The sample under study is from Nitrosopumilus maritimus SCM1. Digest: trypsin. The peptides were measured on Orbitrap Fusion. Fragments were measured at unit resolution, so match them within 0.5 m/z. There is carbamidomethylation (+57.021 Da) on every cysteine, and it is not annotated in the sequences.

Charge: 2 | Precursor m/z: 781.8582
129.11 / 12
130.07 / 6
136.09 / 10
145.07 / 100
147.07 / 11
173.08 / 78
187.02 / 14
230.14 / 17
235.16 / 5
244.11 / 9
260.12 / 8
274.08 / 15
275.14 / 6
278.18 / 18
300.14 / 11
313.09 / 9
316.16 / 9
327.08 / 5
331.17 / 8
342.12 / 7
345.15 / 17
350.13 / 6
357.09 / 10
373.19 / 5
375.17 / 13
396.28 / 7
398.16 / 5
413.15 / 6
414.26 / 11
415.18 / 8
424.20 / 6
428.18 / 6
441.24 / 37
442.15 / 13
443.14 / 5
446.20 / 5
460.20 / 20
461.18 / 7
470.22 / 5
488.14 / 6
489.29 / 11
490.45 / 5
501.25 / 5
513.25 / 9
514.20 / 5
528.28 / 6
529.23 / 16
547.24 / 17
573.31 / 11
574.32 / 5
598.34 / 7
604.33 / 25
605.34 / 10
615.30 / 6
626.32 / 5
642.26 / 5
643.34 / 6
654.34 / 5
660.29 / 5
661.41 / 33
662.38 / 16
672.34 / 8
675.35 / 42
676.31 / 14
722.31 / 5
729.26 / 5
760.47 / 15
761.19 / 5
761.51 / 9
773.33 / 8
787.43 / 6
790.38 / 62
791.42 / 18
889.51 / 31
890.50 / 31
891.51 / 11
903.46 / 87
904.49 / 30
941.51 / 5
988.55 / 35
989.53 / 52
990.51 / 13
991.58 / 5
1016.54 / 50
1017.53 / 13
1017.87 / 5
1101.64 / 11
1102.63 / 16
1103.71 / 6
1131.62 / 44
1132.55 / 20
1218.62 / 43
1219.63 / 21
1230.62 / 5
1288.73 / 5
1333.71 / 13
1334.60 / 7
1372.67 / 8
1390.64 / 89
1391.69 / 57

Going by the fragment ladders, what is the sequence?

Given a precursor m/z of 781.8582 and a charge of 2+, the neutral mass equals 1561.702 Da.

y series, C-terminal residue first, counted from water plus a proton (19.018):
y1 147.07: +128.05 = K/Q
y2 278.18: +131.11 = M
y3 441.24: +163.06 = Y
y4 604.33: +163.09 = Y
y5 675.35: +71.02 = A
y6 790.38: +115.03 = D
y7 903.46: +113.08 = L/I
y8 1016.54: +113.08 = L/I
y9 1131.62: +115.08 = D
y10 1218.62: +87.00 = S
y11 1333.71: +115.09 = D
y12 1390.64: +56.93 = G
Between the last y ion and the whole peptide (MH+): 172.07 = a gap, perhaps A + T, or D + G

b series read N-terminus first; origin at a proton (1.007):
b2 173.08: +172.07 = a gap, perhaps A + T, or D + G
b3 230.14: +57.06 = G
b4 345.15: +115.01 = D
b6 547.24: +202.09 = a gap, perhaps A + M, or D + S, or T + T
b7 660.29: +113.05 = L/I

The steps fix [gap 172.07]GDSDLLDAYYM(K/Q), where a mass stands for residues that they leave open. L = Leu or Ile.

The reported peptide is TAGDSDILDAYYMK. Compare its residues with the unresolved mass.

Gap 172.07 -> TA (172.085)
Its calculated mass is 1561.697 Da, and the precursor gives 1561.702.

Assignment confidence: 0.99
Ion assignments: y1-H2O (129.11); immonium Y (136.09); a2 (145.07); y1 (147.07); b2 (173.08); b3 (230.14); y2-H2O (260.12); y2 (278.18); b4-H2O (327.08); b4 (345.15); b5-H2O (414.26); y3-NH3 (424.20); y3 (441.24); y3+i (442.15); b6-H2O (529.23); b6 (547.24); y4 (604.33); y4+i (605.34); b7-H2O (642.26); b7 (660.29); y5 (675.35); y5+i (676.31); y6 (790.38); y6+i (791.42); y7 (903.46); y7+i (904.49); b10-H2O (941.51); y8 (1016.54); y8+i (1017.53); y9 (1131.62); y9+i (1132.55); y10 (1218.62); y10+i (1219.63); y11 (1333.71); y11+i (1334.60); y12-H2O (1372.67); y12 (1390.64); y12+i (1391.69)